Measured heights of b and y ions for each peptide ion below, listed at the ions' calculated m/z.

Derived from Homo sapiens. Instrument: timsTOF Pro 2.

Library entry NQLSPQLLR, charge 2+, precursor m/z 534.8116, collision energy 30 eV
243.109, 0.48 "b2";
288.203, 0.11 "y2";
356.193, 0.83 "b3";
401.287, 0.63 "y3";
529.346, 0.49 "y4";
626.398, 1.00 "y5";
713.430, 0.12 "y6";
826.515, 0.74 "y7";
954.573, 0.37 "y8"

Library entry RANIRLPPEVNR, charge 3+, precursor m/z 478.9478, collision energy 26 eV
306.190, 0.21 "b5²⁺";
356.193, 0.59 "y6²⁺";
362.732, 0.34 "b6²⁺";
388.230, 0.58 "y3";
455.272, 0.57 "b4";
524.307, 1.00 "b9²⁺";
614.326, 0.51 "y5";
630.862, 0.49 "b11²⁺";
639.867, 0.62 "y11²⁺";
711.378, 0.12 "y6";
824.462, 0.48 "y7"

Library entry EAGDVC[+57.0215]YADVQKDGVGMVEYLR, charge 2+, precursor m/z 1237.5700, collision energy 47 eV
795.298, 0.41 "b7";
1023.529, 0.40 "y9";
1208.489, 0.16 "b11";
1266.651, 1.00 "y11";
1493.778, 0.21 "y13";
1508.632, 0.25 "b14"

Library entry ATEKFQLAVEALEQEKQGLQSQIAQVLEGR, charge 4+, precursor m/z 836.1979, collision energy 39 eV
232.140, 0.27 "y2";
361.183, 0.88 "y3";
409.724, 0.81 "b7²⁺";
430.230, 0.38 "b4";
445.243, 0.35 "b8²⁺";
474.267, 0.53 "y4";
494.777, 0.89 "b9²⁺";
559.298, 0.78 "b10²⁺";
573.336, 0.78 "y5";
577.298, 0.40 "b5";
594.817, 0.69 "b11²⁺";
614.836, 0.58 "y11²⁺";
651.359, 0.09 "b12²⁺";
671.378, 0.09 "y12²⁺";
701.394, 0.73 "y6";
705.357, 0.55 "b6";
772.431, 1.00 "y7";
779.909, 0.19 "b14²⁺";
818.441, 0.27 "b7";
827.965, 0.46 "y15²⁺";
885.515, 0.69 "y8";
889.478, 0.20 "b8";
892.487, 0.50 "y16²⁺";
908.478, 0.11 "b16²⁺";
956.516, 0.11 "y17²⁺";
972.507, 0.37 "b17²⁺";
988.546, 0.58 "b9";
1001.018, 0.21 "b18²⁺";
1013.574, 0.19 "y9";
1021.037, 0.42 "y18²⁺";
1057.560, 0.52 "b19²⁺";
1077.579, 0.09 "y19²⁺";
1100.606, 0.25 "y10";
1113.098, 0.19 "y20²⁺";
1117.589, 0.36 "b10";
1121.589, 0.09 "b20²⁺";
1188.626, 0.19 "b11";
1228.664, 0.09 "y11";
1229.135, 0.37 "b22²⁺";
1301.710, 0.28 "b12";
1321.195, 0.20 "b24²⁺";
1430.753, 0.19 "b13"

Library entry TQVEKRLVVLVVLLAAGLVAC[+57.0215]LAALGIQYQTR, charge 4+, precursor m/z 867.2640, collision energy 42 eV
404.225, 0.30 "y3";
458.225, 0.17 "b4";
527.324, 0.82 "b9²⁺";
567.289, 1.00 "y4";
583.866, 0.53 "b10²⁺";
633.401, 0.55 "b11²⁺";
682.935, 0.78 "b12²⁺";
695.347, 0.13 "y5";
697.366, 0.13 "y12²⁺";
739.477, 0.14 "b13²⁺";
796.019, 0.13 "b14²⁺";
808.431, 0.30 "y6";
865.453, 0.65 "y7";
867.056, 0.13 "b16²⁺";
867.472, 0.14 "y16²⁺";
895.567, 0.29 "b17²⁺";
952.109, 0.32 "b18²⁺";
978.537, 0.30 "y8";
995.051, 0.71 "y19²⁺";
1001.643, 0.14 "b19²⁺";
1037.161, 0.39 "b20²⁺";
1049.574, 0.79 "y9";
1053.641, 0.60 "b9";
1120.611, 0.58 "y10";
1173.719, 0.30 "b22²⁺";
1233.695, 0.14 "y11";
1393.726, 0.13 "y12"

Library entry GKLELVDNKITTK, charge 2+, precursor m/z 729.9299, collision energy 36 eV
299.208, 0.33 "b3";
349.208, 0.76 "y3";
428.250, 0.86 "b4";
462.292, 0.66 "y4";
541.334, 0.51 "b5";
590.387, 0.12 "y5";
640.403, 0.24 "b6";
704.430, 0.12 "y6";
755.430, 0.51 "b7";
819.457, 0.31 "y7";
869.473, 0.59 "b8";
918.525, 0.52 "y8";
1031.609, 1.00 "y9";
1110.652, 0.64 "b10";
1160.652, 0.29 "y10";
1211.699, 0.12 "b11";
1273.736, 0.27 "y11"

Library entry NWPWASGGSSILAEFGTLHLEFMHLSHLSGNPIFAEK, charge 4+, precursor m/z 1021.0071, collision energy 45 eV
276.155, 0.27 "y2";
301.130, 0.49 "b2";
304.176, 0.55 "y5²⁺";
347.193, 0.11 "y3";
398.182, 0.35 "b3";
494.261, 0.32 "y4";
538.293, 0.78 "y10²⁺";
584.262, 0.12 "b4";
606.822, 0.33 "y11²⁺";
655.299, 0.35 "b5";
704.398, 0.48 "y6";
706.880, 0.60 "y13²⁺";
775.410, 0.16 "y14²⁺";
875.462, 0.61 "y8";
962.494, 0.26 "y9";
978.985, 0.25 "y17²⁺";
1035.527, 0.32 "y18²⁺";
1063.029, 0.59 "b20²⁺";
1104.057, 0.51 "y19²⁺";
1160.599, 0.32 "y20²⁺";
1211.123, 0.44 "y21²⁺";
1212.637, 1.00 "y11";
1239.634, 0.51 "y22²⁺";
1313.168, 0.28 "y23²⁺";
1377.689, 0.27 "y24²⁺";
1413.208, 0.25 "y25²⁺";
1469.750, 0.57 "y26²⁺";
1670.345, 0.11 "y31²⁺"

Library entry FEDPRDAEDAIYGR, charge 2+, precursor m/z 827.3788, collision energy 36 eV
508.288, 1.00 "y4";
579.325, 0.59 "y5";
694.352, 0.23 "y6";
823.394, 0.45 "y7";
1009.458, 0.48 "y9";
1259.554, 0.48 "b11"

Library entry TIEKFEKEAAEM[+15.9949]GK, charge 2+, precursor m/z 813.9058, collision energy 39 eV
344.182, 0.47 "b3";
351.170, 0.66 "y3";
472.277, 0.33 "b4";
480.212, 0.91 "y4";
551.249, 0.14 "y5";
619.345, 0.73 "b5";
622.286, 0.89 "y6";
748.388, 1.00 "b6";
751.329, 0.44 "y7";
876.483, 0.43 "b7";
879.424, 0.14 "y8";
1005.525, 0.43 "b8";
1008.467, 0.14 "y9";
1076.562, 0.30 "b9";
1147.599, 0.44 "b10";
1155.535, 0.30 "y10";
1276.642, 0.31 "b11";
1283.630, 0.36 "y11";
1412.673, 0.14 "y12";
1525.757, 0.14 "y13"

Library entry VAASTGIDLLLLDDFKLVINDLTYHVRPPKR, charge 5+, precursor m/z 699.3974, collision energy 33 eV
430.230, 0.62 "b5";
497.319, 0.17 "y4";
577.333, 0.52 "y9²⁺";
600.335, 0.44 "b7";
633.875, 0.86 "y10²⁺";
715.362, 0.94 "b8";
748.410, 0.41 "y12²⁺";
752.489, 0.75 "y6";
804.952, 0.80 "y13²⁺";
828.446, 0.19 "b9";
854.486, 0.75 "y14²⁺";
889.548, 1.00 "y7";
911.028, 0.88 "y15²⁺";
941.530, 0.16 "b10";
975.076, 0.72 "y16²⁺";
1048.610, 0.72 "y17²⁺";
1054.614, 0.41 "b11";
1106.124, 0.16 "y18²⁺";
1220.179, 0.16 "y20²⁺";
1221.181, 0.34 "b23²⁺";
1276.721, 0.52 "y21²⁺";
1447.319, 0.17 "y24²⁺"

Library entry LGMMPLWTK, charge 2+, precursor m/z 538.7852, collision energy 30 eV
302.153, 0.73 "b3";
434.240, 0.69 "y3";
530.247, 0.84 "b5";
547.324, 0.26 "y4";
644.377, 0.63 "y5";
775.417, 0.12 "y6";
906.458, 0.25 "y7";
963.479, 1.00 "y8"